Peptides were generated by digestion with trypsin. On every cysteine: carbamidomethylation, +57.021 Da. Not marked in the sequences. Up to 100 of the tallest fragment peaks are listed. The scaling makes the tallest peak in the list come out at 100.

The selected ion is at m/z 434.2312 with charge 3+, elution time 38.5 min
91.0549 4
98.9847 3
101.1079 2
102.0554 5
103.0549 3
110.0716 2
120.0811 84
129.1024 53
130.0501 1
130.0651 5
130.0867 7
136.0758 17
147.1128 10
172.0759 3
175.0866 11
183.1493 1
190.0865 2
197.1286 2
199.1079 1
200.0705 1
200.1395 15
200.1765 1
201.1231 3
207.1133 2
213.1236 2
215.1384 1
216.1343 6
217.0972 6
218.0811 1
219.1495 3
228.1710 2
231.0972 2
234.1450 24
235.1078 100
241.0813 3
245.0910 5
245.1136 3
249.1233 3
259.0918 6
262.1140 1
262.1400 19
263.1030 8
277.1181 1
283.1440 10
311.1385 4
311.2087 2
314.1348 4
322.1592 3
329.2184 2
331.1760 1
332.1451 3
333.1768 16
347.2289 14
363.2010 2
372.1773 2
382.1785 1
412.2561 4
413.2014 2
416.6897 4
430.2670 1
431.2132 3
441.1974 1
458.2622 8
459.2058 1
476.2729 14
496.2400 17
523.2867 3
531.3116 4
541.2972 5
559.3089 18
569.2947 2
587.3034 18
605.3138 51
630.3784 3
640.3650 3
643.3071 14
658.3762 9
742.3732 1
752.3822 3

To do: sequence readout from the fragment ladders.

For the precursor at m/z 434.2312 in charge state 3+, the neutral mass is 1299.672 Da.

We read the y series from the C-terminus, starting from water plus a proton (19.018):
y2 262.1400: +243.1222 = a gap that may be D + K, or R + S (this step gives no order)
y3 333.1768: +71.0368 = A
y4 496.2400: +163.0632 = Y
y5 643.3071: +147.0671 = F
y6 742.3732: +99.0661 = V
Beyond the last y ion, up to the whole peptide (MH+): 558.31 = a gap of unknown composition

b ladder from the N-terminus, baseline proton = 1.007:
b2 228.1710: +227.1637 = a gap that may be K + V (this step gives no order)
b3 329.2184: +101.0474 = T
b4 430.2670: +101.0486 = T
b5 559.3089: +129.0419 = E
b6 658.3762: +99.0673 = V

What the steps support is <227.1637>TTEVFYA<243.1222>; they leave the rest open.

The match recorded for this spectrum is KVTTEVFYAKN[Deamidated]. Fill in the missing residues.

KV accounts for the 227.1637 gap (calc. 227.163).
KN[Deamidated] accounts for the 243.1222 gap (calc. 243.122).
Total: 1299.671 Da calculated, 1299.672 Da from the precursor.

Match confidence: confident, 99%
Ions assigned: [(120.0811, "imm F"), (262.1400, "y2"), (559.3089, "b5"), (496.2400, "y4"), (136.0758, "imm Y"), (333.1768, "y3"), (643.3071, "y5"), (658.3762, "b6"), (541.2972, "b5-H2O"), (102.0554, "imm E"), (531.3116, "a5"), (412.2561, "b4-H2O"), (314.1348, "int. TTE-H2O"), (630.3784, "a6"), (332.1451, "int. TTE"), (640.3650, "b6-H2O"), (431.2132, "int. VTTE"), (245.1136, "y2-NH3"), (322.1592, "y5 2+"), (329.2184, "b3"), (228.1710, "b2"), (311.2087, "b3-H2O"), (101.1079, "a1"), (363.2010, "int. YAK"), (382.1785, "int. FYA"), (430.2670, "b4"), (742.3732, "y6"), (200.1765, "a2")]